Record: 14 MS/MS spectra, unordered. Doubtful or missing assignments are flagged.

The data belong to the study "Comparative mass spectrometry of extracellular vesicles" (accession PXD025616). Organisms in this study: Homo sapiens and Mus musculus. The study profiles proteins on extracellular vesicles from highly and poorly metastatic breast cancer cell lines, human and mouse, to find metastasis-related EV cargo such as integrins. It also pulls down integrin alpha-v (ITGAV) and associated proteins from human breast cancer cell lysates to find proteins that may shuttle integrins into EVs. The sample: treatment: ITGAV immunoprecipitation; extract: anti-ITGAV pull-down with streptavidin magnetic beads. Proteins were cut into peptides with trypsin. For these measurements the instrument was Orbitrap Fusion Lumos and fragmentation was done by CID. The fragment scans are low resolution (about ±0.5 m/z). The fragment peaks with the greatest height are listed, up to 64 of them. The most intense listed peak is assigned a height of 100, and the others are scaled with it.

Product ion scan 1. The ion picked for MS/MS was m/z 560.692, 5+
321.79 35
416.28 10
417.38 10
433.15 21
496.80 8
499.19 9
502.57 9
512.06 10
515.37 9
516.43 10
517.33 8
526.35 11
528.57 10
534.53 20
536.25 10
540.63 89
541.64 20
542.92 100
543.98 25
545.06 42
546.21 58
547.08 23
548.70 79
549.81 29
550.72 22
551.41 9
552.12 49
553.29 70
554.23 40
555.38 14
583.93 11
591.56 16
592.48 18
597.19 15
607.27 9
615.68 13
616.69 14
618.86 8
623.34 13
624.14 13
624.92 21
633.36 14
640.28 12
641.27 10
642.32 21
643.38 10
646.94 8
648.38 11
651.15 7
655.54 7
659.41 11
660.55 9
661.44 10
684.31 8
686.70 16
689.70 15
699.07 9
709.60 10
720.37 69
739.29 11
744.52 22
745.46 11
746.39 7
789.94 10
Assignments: none made
Best hit: no reliable match

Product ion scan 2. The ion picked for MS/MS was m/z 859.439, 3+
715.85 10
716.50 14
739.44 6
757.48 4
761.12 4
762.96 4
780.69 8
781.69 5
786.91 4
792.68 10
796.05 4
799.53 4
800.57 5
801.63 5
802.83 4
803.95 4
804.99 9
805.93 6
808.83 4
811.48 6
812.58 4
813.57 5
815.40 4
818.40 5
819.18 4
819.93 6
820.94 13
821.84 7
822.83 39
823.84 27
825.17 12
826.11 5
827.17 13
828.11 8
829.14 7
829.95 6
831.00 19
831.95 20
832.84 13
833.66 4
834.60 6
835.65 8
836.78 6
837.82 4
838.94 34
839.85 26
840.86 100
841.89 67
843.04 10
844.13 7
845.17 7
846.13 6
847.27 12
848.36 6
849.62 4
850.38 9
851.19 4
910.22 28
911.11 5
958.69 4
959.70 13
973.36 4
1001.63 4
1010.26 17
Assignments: none made
Best hit: none found

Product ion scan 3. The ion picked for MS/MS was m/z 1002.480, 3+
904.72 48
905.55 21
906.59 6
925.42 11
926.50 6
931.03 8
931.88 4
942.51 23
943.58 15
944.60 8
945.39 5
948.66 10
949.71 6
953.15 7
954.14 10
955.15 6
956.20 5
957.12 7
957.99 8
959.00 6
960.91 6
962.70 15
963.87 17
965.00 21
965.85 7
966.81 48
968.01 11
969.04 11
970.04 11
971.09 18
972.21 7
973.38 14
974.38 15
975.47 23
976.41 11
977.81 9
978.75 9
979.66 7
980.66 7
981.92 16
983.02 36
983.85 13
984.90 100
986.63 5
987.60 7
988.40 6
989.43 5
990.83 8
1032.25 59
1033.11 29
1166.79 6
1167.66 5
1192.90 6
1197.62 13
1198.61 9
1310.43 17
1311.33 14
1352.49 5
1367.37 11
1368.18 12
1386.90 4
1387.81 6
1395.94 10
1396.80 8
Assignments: {"b20++": 1032.25, "b17++": 904.72, "y10": 942.51, "b26++": 1310.43, "y10 isotope": 943.58, "y13": 1197.62, "b27++": 1367.37, "b28++": 1395.94, "y13 isotope": 1198.61, "b18++": 953.15, "b23++": 1166.79}
Best hit: C[Carbamidomethyl]AAPRPPSSSPEQRTGQPSAPGDTSVNGPV with an M+1 precursor
ID confidence: likely
Lower-ranked matches: n/a

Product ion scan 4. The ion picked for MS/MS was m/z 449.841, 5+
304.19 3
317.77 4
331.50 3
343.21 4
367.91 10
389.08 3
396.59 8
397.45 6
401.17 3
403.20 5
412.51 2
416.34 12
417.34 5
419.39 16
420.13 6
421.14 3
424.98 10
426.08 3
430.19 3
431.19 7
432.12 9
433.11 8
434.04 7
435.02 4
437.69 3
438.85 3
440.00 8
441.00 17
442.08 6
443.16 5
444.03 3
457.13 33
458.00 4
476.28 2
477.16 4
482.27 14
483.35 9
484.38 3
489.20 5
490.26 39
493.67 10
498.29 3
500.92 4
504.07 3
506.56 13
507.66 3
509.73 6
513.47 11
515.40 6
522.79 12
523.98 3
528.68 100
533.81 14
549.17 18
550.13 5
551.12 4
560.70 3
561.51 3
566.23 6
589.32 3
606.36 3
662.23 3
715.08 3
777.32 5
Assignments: {"y13+++": 528.68, "y12+++": 490.26, "y11+++": 457.13, "b4": 549.17, "y10+++": 419.39, "b4 isotope": 550.13, "b6": 777.32, "b5": 662.23}
Best hit: IC[Carbamidomethyl]C[Carbamidomethyl]DLDVLASKKVQRPWR with an M+1 precursor
ID confidence: likely
Lower-ranked matches: n/a

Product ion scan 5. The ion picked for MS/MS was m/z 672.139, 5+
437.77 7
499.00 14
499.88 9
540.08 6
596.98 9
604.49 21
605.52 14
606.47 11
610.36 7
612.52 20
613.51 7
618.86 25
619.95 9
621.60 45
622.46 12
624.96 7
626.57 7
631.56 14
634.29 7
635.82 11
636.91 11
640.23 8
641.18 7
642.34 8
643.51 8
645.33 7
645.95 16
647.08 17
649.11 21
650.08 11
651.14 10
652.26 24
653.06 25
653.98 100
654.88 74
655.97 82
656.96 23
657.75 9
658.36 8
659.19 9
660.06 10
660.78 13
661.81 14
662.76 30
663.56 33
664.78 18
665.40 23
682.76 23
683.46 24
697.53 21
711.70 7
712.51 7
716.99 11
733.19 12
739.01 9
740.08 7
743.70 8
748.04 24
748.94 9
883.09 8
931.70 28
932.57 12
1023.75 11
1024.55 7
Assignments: {"b15++": 655.97, "y19+++": 621.60, "y19++": 931.70, "b17++": 748.04, "y12++": 604.49, "y5 or b14++": 612.52, "y21++": 1023.75}
Best hit: ASREGGRAAAAPGASPSPGGDAAWSEAGPGPRPLAR with an M+1 precursor
ID confidence: likely
Lower-ranked matches: n/a

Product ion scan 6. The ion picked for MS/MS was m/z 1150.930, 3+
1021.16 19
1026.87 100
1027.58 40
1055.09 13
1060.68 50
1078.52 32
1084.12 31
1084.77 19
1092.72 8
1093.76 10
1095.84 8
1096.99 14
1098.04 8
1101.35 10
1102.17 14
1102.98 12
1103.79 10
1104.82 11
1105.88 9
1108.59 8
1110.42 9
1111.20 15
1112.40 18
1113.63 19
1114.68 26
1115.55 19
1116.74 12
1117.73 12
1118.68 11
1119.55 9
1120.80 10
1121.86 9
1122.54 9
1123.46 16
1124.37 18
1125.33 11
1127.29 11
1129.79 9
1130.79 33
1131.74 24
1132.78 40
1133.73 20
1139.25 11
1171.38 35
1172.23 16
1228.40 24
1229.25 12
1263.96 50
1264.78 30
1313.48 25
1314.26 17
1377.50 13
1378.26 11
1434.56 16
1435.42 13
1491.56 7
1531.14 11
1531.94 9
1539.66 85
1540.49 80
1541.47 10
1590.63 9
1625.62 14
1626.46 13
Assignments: {"y28+++": 1026.87, "y28++": 1539.66, "y29+++": 1060.68, "y23++": 1263.96, "y21++": 1171.38, "y20++": 1122.54, "y29++": 1590.63, "b11-H2O": 1092.72, "y27++": 1491.56}
Best hit: TVATPLNQVAN[Deamidated]PNSAIFGGARPREEVVQKEQE
ID confidence: toss-up
Lower-ranked matches: TVATPLN[Deamidated]QVANPNSAIFGGARPREEVVQKEQE [long shot]; TVATPLNQVANPNSAIFGGARPREEVVQKEQE with an M+1 precursor [long shot]; TVATPLNQ[Deamidated]VANPNSAIFGGARPREEVVQKEQE [long shot]

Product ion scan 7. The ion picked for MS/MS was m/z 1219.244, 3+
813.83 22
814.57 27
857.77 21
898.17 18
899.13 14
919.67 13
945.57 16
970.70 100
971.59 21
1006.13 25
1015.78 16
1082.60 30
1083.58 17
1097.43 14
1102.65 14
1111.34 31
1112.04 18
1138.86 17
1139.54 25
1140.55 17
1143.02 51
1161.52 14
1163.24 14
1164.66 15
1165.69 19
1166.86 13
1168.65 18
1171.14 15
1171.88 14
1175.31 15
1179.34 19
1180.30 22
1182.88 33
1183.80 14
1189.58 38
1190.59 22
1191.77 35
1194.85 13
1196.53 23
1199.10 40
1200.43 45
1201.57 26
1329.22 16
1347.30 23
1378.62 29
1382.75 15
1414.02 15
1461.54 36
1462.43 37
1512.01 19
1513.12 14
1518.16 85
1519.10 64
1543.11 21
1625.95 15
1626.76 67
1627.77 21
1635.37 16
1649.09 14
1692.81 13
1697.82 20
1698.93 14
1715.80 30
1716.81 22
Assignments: {"y18++": 970.70, "y15": 1626.76, "y27++": 1461.54, "b15": 1715.80, "y7": 814.57, "y19++ or b18-H2O++": 1006.13, "y25++": 1347.30, "b15 isotope": 1716.81, "y15 isotope": 1627.77, "y16++": 857.77, "y28++": 1543.11, "b15-H2O": 1697.82, "b16-H2O++": 898.17, "b15-H2O isotope": 1698.93, "b30++": 1649.09}
Best hit: EKEPSYPMPVQETQAPESPGENSEQALQTLSPR with an M+1 precursor
ID confidence: toss-up
Lower-ranked matches: EKEPSYPMPVQETQ[Deamidated]APESPGENSEQALQTLSPR [long shot]; EKEPSYPMPVQ[Deamidated]ETQAPESPGENSEQALQTLSPR [long shot]

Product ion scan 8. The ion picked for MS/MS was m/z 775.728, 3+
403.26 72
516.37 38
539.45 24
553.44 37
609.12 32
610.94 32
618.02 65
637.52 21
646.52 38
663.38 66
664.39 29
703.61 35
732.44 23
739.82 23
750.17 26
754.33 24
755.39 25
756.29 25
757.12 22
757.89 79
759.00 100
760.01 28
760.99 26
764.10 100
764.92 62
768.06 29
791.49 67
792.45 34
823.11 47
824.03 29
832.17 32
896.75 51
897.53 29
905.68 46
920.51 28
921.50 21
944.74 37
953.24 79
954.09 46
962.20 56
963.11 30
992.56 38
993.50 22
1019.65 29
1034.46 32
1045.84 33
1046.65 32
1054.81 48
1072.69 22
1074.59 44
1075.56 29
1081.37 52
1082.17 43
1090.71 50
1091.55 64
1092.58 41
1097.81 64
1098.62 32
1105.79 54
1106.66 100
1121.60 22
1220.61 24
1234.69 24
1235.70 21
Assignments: {"y10": 1106.66, "y11++": 618.02, "b11": 1091.55, "y21++": 1097.81, "b11 isotope": 1092.58, "y12++": 646.52, "b10": 1034.46, "y9": 1019.65, "y11": 1234.69, "y12-H2O++": 637.52, "y11 isotope": 1235.70}
Best hit: MIFGAC[Carbamidomethyl]AGLIGQSASYPLDVVR
ID confidence: long shot
Lower-ranked matches: NSAKDC[Carbamidomethyl]YPAVQKTTLVIMER with an M+1 precursor [long shot]

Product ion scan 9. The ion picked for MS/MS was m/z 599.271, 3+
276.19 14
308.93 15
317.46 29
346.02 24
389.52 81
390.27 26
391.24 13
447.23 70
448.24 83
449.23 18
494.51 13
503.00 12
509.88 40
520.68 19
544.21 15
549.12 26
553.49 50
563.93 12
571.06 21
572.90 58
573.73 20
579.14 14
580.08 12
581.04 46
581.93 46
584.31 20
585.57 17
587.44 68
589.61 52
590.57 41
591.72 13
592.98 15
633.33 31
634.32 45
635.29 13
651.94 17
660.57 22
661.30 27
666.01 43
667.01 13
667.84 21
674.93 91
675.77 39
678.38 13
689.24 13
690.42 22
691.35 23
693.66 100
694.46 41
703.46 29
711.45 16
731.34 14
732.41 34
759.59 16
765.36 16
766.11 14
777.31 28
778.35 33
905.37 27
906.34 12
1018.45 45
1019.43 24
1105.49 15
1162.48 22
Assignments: none made
Best hit: not identified

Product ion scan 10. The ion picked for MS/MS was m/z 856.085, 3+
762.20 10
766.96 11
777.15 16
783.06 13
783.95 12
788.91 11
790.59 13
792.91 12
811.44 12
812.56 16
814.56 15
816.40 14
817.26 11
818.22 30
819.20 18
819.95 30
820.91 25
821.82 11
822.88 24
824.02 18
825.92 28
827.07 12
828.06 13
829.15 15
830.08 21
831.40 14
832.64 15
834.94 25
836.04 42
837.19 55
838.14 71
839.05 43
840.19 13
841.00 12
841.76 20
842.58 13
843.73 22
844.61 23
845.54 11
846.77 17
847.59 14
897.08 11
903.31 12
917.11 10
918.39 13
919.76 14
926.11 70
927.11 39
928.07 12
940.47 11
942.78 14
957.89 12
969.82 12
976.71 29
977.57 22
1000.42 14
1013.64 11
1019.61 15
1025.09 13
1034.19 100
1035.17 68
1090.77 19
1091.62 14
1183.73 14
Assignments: {"y19++": 1034.19, "y17++": 926.11, "y23+++": 818.22, "y18++": 976.71, "y20++": 1090.77}
Best hit: ISANIDTPEGGFDAIMQAAVC[Carbamidomethyl]KEK with an M+1 precursor
ID confidence: toss-up
Lower-ranked matches: n/a

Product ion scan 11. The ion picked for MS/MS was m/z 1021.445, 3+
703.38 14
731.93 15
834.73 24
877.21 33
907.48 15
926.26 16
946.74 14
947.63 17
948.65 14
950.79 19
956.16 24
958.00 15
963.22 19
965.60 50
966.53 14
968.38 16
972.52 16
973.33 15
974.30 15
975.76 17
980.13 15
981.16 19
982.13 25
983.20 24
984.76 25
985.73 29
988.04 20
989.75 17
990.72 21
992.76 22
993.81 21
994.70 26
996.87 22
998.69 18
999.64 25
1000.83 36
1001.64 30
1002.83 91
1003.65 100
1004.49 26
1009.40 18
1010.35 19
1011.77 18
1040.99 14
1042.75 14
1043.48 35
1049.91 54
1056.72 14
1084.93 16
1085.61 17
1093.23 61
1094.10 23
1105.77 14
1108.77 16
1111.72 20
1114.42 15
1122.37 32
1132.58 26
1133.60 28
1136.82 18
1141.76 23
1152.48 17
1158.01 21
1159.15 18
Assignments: {"y21++": 1093.23, "y20++": 1049.91, "y18++ or b21-H2O++": 965.60, "y19++": 1000.83, "b9 or b19++": 877.21, "y9 or b12-H2O": 1114.42, "b21++": 974.30}
Best hit: GAINMGDAFSPAPAGNQGPPPMMGM[Oxidation]NMNNR with an M+1 precursor
ID confidence: long shot
Lower-ranked matches: GAINMGDAFSPAPAGNQGPPPMMGMNM[Oxidation]NNR with an M+1 precursor [long shot]; GAINMGDAFSPAPAGNQGPPPMM[Oxidation]GMNMNNR with an M+1 precursor [long shot]

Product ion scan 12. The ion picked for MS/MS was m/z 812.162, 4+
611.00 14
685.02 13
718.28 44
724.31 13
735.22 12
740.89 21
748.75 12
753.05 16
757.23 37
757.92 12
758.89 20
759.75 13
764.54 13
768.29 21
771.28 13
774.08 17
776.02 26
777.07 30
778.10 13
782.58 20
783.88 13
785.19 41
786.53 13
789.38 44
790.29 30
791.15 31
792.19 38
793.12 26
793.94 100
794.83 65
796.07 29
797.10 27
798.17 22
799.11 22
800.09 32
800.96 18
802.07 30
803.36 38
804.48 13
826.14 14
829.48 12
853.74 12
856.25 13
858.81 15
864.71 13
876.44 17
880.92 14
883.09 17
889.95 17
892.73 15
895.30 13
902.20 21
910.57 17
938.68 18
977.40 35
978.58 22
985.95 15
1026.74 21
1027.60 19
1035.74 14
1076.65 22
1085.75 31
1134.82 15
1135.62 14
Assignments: {"y7": 789.38, "b19+++": 757.23, "y9": 977.40, "b18++": 1085.75, "y9 isotope": 978.58, "y10 or b18-H2O++": 1076.65, "y8": 876.44}
Best hit: VAKGQPLC[Carbamidomethyl]VLSAMK[Biotin]METVVTSPMEGTVR
ID confidence: long shot
Lower-ranked matches: n/a

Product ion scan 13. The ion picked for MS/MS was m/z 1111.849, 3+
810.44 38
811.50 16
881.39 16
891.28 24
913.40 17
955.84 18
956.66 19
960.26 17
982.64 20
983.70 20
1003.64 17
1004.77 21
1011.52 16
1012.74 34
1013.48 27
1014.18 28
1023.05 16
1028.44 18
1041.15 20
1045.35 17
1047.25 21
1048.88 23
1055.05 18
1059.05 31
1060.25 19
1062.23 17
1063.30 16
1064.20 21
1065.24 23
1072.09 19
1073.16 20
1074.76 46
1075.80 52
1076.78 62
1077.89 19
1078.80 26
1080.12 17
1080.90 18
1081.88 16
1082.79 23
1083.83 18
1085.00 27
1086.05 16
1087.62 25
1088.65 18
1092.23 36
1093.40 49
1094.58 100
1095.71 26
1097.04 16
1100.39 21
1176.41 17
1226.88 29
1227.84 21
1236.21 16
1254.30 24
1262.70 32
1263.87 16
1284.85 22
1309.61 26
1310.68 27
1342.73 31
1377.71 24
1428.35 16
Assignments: none made
Best hit: unidentified

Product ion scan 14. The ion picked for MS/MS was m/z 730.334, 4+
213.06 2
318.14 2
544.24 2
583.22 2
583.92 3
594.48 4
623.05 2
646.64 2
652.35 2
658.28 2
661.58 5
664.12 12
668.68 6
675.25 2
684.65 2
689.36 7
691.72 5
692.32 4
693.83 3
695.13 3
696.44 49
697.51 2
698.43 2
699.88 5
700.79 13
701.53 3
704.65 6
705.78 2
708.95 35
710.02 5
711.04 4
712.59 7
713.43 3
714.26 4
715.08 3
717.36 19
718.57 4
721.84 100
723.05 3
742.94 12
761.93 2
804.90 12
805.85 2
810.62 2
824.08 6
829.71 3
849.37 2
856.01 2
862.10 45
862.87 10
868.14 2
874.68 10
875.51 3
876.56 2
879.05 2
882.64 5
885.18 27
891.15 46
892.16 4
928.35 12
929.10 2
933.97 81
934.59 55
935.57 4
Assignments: {"b24+++": 933.97, "b23+++": 891.15, "b22+++": 862.10, "b20+++": 804.90, "b18+++": 742.94, "b14++": 874.68}
Best hit: VRPPQEEQEREQLQPHEN[Deamidated]GEGNSET
ID confidence: toss-up
Lower-ranked matches: VRPPQEEQEREQLQPHENGEGN[Deamidated]SET [long shot]; VRPPQEEQEREQLQ[Deamidated]PHENGEGNSET [long shot]